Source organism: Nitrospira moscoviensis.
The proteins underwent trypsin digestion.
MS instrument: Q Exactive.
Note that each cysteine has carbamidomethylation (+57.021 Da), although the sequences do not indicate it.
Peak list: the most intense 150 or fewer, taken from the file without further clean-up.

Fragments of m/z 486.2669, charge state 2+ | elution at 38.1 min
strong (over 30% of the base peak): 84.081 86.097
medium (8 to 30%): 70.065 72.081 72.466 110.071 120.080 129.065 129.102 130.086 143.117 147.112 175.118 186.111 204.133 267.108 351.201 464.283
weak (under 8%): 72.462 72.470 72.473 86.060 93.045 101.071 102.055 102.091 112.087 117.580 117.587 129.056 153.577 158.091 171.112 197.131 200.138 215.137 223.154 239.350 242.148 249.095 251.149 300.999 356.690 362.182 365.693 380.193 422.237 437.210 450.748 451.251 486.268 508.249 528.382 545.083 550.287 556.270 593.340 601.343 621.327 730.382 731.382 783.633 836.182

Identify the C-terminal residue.
Lysine [K].

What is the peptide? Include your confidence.
AGLEHIFGK (confidence 0.99)

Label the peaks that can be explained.
84.08 (immonium K-NH3), 86.10 (immonium L/I), 101.07 (a2), 102.06 (immonium E), 110.07 (immonium H), 120.08 (immonium F), 129.07 (b2), 129.10 (y1-H2O), 130.09 (y1-NH3), 143.12 (int GL-CO), 147.11 (y1), 171.11 (int GL), 204.13 (y2), 223.15 (int HI-CO), 242.15 (b3), 249.10 (int EH-H2O), 251.15 (int HI), 267.11 (int EH), 351.20 (y3), 356.69 (y6-H2O²⁺), 362.18 (int LEH-H2O), 365.69 (y6²⁺), 380.19 (int LEH), 422.24 (y7²⁺), 437.21 (int GLEH), 450.75 (y8²⁺), 451.25 (y8²⁺ 13C), 464.28 (y4), 486.27 (precursor²⁺), 508.25 (b5), 593.34 (a6), 601.34 (y5), 621.33 (b6), 730.38 (y6), 731.38 (y6 13C)